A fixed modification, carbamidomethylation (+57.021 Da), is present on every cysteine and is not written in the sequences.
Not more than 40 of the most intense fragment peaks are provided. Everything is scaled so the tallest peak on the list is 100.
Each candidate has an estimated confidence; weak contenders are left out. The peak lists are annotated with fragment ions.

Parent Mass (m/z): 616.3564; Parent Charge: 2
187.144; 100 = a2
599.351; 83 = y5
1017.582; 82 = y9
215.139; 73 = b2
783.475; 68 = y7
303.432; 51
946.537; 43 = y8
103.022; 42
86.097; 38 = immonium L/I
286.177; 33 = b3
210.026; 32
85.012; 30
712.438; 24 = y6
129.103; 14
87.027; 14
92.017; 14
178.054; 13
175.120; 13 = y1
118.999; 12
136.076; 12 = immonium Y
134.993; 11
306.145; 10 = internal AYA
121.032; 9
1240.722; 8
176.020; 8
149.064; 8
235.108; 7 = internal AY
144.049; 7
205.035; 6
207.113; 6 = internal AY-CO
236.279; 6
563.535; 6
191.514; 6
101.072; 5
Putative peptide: TLAYALPVVER (99%)
Elemental formula: C57H94N14O16 | Precursor mass error: +0.8 ppm | Cleavages seen: 6 of 10 | Protein: ATP-dependent RNA helicase (Dvir\GJ19298, B4M1G4) | Protein positions: 314-324 | Residues the ladder does not order: T1-L2, P7-E10

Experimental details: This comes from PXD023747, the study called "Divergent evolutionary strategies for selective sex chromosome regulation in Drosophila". Organism of origin: Drosophila virilis. Experimental condition: treatment: FLAG pull-down of MSL2vir-FLAG; extract: anti-FLAG affinity purification, on-bead tryptic digest. The digestion used trypsin. Measured on Q Exactive HF (HCD).